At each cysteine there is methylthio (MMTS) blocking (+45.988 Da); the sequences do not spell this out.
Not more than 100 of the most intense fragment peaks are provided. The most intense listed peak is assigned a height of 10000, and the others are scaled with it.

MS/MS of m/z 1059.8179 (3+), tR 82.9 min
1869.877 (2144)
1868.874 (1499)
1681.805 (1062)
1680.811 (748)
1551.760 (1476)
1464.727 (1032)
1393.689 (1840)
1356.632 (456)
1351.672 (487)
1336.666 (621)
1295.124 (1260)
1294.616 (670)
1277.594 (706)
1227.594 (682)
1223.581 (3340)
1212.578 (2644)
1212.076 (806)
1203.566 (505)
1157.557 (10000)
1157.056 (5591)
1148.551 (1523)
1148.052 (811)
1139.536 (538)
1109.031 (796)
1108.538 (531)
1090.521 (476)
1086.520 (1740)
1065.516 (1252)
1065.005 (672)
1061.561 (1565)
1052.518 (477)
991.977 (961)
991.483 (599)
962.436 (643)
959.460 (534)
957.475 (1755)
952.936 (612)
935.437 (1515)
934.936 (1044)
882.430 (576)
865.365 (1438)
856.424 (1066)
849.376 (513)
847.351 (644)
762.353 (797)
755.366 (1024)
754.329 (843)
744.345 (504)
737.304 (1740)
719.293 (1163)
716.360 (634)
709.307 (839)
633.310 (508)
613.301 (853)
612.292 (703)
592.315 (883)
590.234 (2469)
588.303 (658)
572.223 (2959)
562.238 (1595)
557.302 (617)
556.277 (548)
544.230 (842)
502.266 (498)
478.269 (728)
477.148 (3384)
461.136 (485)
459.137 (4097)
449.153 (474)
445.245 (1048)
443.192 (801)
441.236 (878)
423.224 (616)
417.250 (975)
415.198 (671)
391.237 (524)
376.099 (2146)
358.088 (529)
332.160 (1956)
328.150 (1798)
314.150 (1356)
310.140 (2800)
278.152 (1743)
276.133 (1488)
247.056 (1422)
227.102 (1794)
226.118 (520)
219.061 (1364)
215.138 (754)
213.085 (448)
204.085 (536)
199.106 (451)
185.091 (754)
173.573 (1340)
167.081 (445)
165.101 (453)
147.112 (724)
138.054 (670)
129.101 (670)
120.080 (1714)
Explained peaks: 1157.557 is y21++ isotope, 1157.056 is y21++, 459.137 is b4-H2O, 477.148 is b4, 1223.581 is y10, 572.223 is b5-H2O, 310.140 is int. PET-H2O, 1212.578 is y22-NH3++, 590.234 is b5, 376.099 is b3, 1869.877 is y17 isotope, 332.160 is int. PSF, 1393.689 is y12, 328.150 is int. PET, 227.102 is int. PE, 957.475 is y8, 278.152 is y2, 737.304 is b6, 1086.520 is y9, 120.080 is F immonium, 562.238 is a5, 1148.551 is y21-NH3++, 935.437 is y17++ isotope, 1868.874 is y17, 276.133 is int. FQ, 1551.760 is y14, 865.365 is b7, 247.056 is b2, 219.061 is a2, 314.150 is int. PSF-H2O, 1295.124 is y23++ isotope, 1065.516 is y19++ isotope, 719.293 is b6-H2O, 856.424 is y7, 1681.805 is y15 isotope, 445.245 is int. PSFI, 934.936 is y17++, 1464.727 is y13, 755.366 is y6, 991.977 is y18++ isotope, 592.315 is y5, 441.236 is int. PETL, 709.307 is a6, 1148.052 is y21-H2O++, 1212.076 is y22-H2O++, 1109.031 is y20++ isotope, 185.091 is int. PS, 215.138 is int. TL, 1680.811 is y15, 478.269 is y4, 147.112 is y1, 612.292 is y10++, 1065.005 is y19++, 129.101 is y1-H2O, 1294.616 is y23++, 588.303 is int. PETLF, 847.351 is b7-H2O, 716.360 is int. PETLFQ, 1336.666 is y11, 991.483 is y18++, 1108.538 is y20++, 358.088 is b3-H2O, 391.237 is y3, 226.118 is int. QP, 633.310 is int. PSFIGM, 502.266 is int. PSFIG, 449.153 is a4, 167.081 is int. PS-H2O
First choice: CPETLFQPSFIGMESAGIHETTYNSIMK (confidence 99%)
Modifications: only the fixed ones; Elemental formula: C139H213N33O44S4; Monoisotopic mass: 3176.4327 Da; Error: -0.3 ppm; Backbone bonds with an ion: 25 of 27; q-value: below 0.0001; Precursor neutral mass: 3176.432 Da; Order not shown by the fragments: C1-P2, G12-M13

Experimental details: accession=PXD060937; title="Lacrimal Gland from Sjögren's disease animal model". The sample material stems from Mus musculus. Experimental condition: material: lacrimal gland; strain: NOR/LtJ (NOD-derived); health: Sjögren's disease model (dry eye); time: 38 weeks of age; extract: urea lysate, S-Trap tryptic digest. The proteins underwent trypsin digestion. The spectra come from Orbitrap Fusion ETD, and fragmentation was by HCD.